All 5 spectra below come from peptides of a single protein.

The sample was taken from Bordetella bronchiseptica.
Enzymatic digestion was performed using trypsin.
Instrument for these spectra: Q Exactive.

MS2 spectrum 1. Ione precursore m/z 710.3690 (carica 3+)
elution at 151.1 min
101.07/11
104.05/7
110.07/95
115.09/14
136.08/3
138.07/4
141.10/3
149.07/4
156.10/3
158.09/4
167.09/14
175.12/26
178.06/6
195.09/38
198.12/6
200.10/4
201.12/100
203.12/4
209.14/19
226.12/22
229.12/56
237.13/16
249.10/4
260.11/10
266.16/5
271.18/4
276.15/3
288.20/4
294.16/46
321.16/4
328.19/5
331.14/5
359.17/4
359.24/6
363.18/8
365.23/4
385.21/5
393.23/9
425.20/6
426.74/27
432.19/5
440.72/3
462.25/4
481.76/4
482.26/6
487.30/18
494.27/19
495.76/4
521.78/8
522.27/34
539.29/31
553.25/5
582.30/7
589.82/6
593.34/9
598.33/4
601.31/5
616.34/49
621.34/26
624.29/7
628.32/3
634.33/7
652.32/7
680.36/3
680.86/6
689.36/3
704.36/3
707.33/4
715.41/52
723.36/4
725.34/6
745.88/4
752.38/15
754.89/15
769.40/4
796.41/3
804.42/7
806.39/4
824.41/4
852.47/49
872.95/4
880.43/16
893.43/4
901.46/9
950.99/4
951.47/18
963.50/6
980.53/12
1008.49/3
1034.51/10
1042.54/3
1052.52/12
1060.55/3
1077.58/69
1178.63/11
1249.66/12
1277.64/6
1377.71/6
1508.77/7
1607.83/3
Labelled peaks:
m/z 175.12: y1
m/z 288.20: y2
m/z 359.24: y3
m/z 487.30: y4
m/z 616.34: y5
m/z 715.41: y6
m/z 852.47: y7
m/z 426.74: y7(2+)
m/z 980.53: y8
m/z 1077.58: y9
m/z 539.29: y9(2+)
m/z 1178.63: y10
m/z 589.82: y10(2+)
m/z 1249.66: y11
m/z 1377.71: y12
m/z 689.36: y12(2+)
m/z 1508.77: y13
m/z 754.89: y13(2+)
m/z 1607.83: y14
m/z 804.42: y14(2+)
m/z 872.95: y15(2+)
m/z 901.46: y16(2+)
m/z 601.31: y16(3+)
m/z 950.99: y17(2+)
m/z 634.33: y17(3+)
m/z 229.12: b2
m/z 328.19: b3
m/z 385.21: b4
m/z 522.27: b5
m/z 621.34: b6
m/z 752.38: b7
m/z 880.43: b8
m/z 440.72: b8(2+)
m/z 951.47: b9
m/z 1052.52: b10
m/z 1277.64: b12
m/z 158.09: y1-17
m/z 271.18: y2-17
m/z 598.33: y5-18
m/z 963.50: y8-17
m/z 481.76: y8-18(2+)
m/z 482.26: y8-17(2+)
m/z 1060.55: y9-17
m/z 680.36: y12-18(2+)
m/z 680.86: y12-17(2+)
m/z 745.88: y13-18(2+)
m/z 1034.51: b10-18
m/z 201.12: a2
m/z 494.27: a5
m/z 593.34: a6
m/z 704.36: precursor-18(3+)
m/z 167.09: int(GH-28)
m/z 195.09: int(GH)
m/z 198.12: int(PQ-28)
m/z 200.10: int(QA)
m/z 209.14: int(HV-28)
m/z 226.12: int(PQ)
m/z 237.13: int(HV)
m/z 260.11: int(MQ)
m/z 294.16: int(VGH)
m/z 331.14: int(MQA)
m/z 359.17: int(VMQ)
m/z 363.18: int(PQH)
m/z 393.23: int(VGHV)
m/z 425.20: int(GHVM)
m/z 432.19: int(MQAT)
m/z 462.25: int(PQHV)
m/z 101.07: immonium Q
m/z 104.05: immonium M
m/z 110.07: immonium H
Ranked matches:
1. DIVGHVMQATPQHVEQALR, confident

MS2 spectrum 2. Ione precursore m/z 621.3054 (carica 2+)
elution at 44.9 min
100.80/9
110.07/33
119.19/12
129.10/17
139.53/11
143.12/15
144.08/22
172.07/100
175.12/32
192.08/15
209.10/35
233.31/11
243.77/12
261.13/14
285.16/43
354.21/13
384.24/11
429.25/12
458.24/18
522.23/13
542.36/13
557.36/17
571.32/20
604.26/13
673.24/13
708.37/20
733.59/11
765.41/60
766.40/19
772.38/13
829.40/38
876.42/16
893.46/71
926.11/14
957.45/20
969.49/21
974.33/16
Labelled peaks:
m/z 175.12: y1
m/z 522.23: y4
m/z 772.38: y6
m/z 829.40: y7
m/z 957.45: y8
m/z 172.07: b2
m/z 285.16: b3
m/z 458.24: y4-64
m/z 571.32: y5-64
m/z 708.37: y6-64
m/z 144.08: a2
m/z 110.07: immonium H
Ranked matches:
1. NGIQGHIEAM(+15.99)R, confident

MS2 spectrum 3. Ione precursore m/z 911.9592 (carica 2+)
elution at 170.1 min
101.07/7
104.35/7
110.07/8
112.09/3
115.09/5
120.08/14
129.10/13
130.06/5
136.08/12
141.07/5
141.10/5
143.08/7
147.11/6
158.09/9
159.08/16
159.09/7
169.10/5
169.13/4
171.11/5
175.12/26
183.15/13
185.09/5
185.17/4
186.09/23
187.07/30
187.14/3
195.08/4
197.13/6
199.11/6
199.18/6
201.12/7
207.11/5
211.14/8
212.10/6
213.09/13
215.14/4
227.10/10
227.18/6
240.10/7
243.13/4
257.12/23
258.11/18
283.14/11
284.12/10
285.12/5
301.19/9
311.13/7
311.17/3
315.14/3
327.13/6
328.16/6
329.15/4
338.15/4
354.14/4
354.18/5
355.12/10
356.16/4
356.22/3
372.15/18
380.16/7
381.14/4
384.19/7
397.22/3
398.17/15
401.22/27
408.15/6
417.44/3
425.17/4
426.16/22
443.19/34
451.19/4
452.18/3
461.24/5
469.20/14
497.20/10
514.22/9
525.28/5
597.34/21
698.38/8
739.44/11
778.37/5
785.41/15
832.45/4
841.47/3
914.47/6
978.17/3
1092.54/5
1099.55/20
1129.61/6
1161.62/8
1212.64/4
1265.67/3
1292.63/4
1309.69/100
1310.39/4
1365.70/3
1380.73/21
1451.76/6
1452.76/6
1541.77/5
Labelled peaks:
m/z 175.12: y1
m/z 401.22: y3
m/z 597.34: y5
m/z 698.38: y6
m/z 785.41: y7
m/z 1099.55: y9
m/z 1212.64: y10
m/z 1309.69: y11
m/z 1380.73: y12
m/z 1451.76: y13
m/z 187.07: b2
m/z 258.11: b3
m/z 372.15: b4
m/z 443.19: b5
m/z 514.22: b6
m/z 158.09: y1-17
m/z 384.19: y3-17
m/z 240.10: b3-18
m/z 354.14: b4-18
m/z 355.12: b4-17
m/z 425.17: b5-18
m/z 426.16: b5-17
m/z 497.20: b6-17
m/z 159.08: a2
m/z 115.09: int(AA-28)
m/z 141.10: int(AP-28)
m/z 143.08: int(AA)
m/z 169.10: int(AP)
m/z 169.13: int(PV-28)
m/z 171.11: int(TP-28)
m/z 183.15: int(PI-28)
m/z 186.09: int(AN)
m/z 197.13: int(PV)
m/z 199.11: int(TP)
m/z 211.14: int(PI)
m/z 227.10: int(PE)
m/z 257.12: int(AAN)
m/z 315.14: int(WQ)
m/z 328.16: int(AANA)
m/z 354.18: int(NAAP)
m/z 397.22: int(PIW)
m/z 525.28: int(PIWQ)
m/z 101.07: immonium Q
m/z 112.09: immonium R-17
m/z 159.09: immonium W
m/z 1452.76: y13 iso1
Ranked matches:
1. DAANAAPIWQSTPVPER, confident

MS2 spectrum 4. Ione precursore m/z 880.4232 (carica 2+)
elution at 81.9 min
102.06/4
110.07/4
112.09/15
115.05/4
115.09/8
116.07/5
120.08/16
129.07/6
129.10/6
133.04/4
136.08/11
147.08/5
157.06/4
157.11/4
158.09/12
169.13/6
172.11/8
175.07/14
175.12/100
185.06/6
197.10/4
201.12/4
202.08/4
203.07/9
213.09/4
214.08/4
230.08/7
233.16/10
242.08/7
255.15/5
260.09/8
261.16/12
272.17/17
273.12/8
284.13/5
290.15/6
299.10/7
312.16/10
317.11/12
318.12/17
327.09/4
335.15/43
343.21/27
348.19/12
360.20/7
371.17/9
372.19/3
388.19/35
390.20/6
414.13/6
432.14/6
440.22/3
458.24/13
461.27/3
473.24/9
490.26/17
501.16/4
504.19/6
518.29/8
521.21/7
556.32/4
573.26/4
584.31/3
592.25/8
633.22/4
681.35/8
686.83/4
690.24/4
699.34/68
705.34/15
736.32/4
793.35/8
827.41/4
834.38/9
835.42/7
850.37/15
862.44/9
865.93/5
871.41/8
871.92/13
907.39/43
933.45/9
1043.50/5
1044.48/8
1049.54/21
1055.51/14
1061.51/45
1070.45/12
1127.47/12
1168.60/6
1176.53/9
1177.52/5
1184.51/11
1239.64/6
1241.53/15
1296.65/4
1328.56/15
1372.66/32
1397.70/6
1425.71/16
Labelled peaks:
m/z 175.12: y1
m/z 335.15: y2
m/z 521.21: y4
m/z 592.25: y5
m/z 705.34: y6
m/z 834.38: y7
m/z 933.45: y8
m/z 1061.51: y9
m/z 1176.53: y10
m/z 1372.66: y12
m/z 686.83: y12(2+)
m/z 175.07: b2
m/z 388.19: b4
m/z 584.31: b6
m/z 699.34: b7
m/z 827.41: b8
m/z 1055.51: b10
m/z 1168.60: b11
m/z 1239.64: b12
m/z 1296.65: b13
m/z 1425.71: b14
m/z 157.11: y1-18
m/z 158.09: y1-17
m/z 318.12: y2-17
m/z 504.19: y4-17
m/z 1043.50: y9-18
m/z 1044.48: y9-17
m/z 157.06: b2-18
m/z 214.08: b3-18
m/z 371.17: b4-17
m/z 147.08: a2
m/z 360.20: a4
m/z 556.32: a6
m/z 1397.70: a14
m/z 871.41: precursor-18(2+)
m/z 871.92: precursor-17(2+)
m/z 129.07: int(AG)
m/z 312.16: int(PVD)
m/z 440.22: int(PVDQ)
m/z 102.06: immonium E
m/z 112.09: immonium R-17
m/z 133.04: immonium C(cam)
Ranked matches:
1. SSGRPVDQVELAGEC(+57.02)R, confident
Probably mixed in: DSGGDSGGGYGGGYDDAPR, 2+, precursor 880.34. Ions: b2 203.07, b3 260.09, y2 272.17, b4 317.11, y3 343.21, b5 432.14, y4 458.24, y5 573.26, y6 736.32, y7 793.35, y8 850.37, y9 907.39, y10 1070.45, y11 1127.47, y12 1184.51, y13 1241.53, y14 1328.56

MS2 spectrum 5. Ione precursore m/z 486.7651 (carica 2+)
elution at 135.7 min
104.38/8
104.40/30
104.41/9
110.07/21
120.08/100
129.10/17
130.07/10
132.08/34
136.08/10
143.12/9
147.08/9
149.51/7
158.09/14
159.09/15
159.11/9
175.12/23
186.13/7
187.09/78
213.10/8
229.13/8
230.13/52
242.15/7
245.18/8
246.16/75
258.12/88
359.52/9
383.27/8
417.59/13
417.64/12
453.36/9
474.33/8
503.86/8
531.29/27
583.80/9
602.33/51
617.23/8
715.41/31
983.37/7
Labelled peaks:
m/z 175.12: y1
m/z 246.16: y2
m/z 531.29: y5
m/z 602.33: y6
m/z 715.41: y7
m/z 258.12: b2
m/z 158.09: y1-17
m/z 229.13: y2-17
m/z 230.13: a2
m/z 242.15: int(IAG)
m/z 159.09: immonium W
Ranked matches:
1. AWIAGLDAR, confident

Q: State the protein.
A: Bifunctional protein PutA (putA, A0A0H3LL36).

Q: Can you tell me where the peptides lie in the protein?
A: DIVGHVMQATPQHVEQALR (667-685), DAANAAPIWQSTPVPER (686-702), NGIQGHIEAMR (962-972), SSGRPVDQVELAGECR (973-988), AWIAGLDAR (1176-1184).

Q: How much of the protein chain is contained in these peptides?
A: Coverage: 72 of 1273 residues, 6%.